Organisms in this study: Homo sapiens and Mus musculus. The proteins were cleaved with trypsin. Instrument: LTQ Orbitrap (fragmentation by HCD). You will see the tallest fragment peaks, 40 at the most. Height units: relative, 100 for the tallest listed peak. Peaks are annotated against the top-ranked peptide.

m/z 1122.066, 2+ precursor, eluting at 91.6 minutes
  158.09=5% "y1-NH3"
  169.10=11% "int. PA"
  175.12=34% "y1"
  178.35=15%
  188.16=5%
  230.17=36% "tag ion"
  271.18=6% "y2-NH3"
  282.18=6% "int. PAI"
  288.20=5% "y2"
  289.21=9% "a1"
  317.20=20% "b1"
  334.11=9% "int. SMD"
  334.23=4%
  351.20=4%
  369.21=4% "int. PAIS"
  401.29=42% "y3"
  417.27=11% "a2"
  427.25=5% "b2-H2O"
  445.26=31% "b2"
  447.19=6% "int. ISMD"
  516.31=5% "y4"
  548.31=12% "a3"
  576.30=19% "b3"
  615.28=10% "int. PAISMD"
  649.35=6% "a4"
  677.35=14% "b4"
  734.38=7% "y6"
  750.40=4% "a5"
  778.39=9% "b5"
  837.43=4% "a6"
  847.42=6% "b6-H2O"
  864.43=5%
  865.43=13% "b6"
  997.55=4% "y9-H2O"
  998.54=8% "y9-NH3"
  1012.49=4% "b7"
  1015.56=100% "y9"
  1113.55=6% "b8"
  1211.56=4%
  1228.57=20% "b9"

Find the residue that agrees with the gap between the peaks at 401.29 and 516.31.
The match is aspartate (D): gap 115.02, residue mass 115.03.

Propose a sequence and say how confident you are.
(tmt)-SQMTTSFTDPAISMDLLR
Match probability: 99%

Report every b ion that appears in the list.
b1, b2, b3, b4, b5, b6, b7, b8 and b9.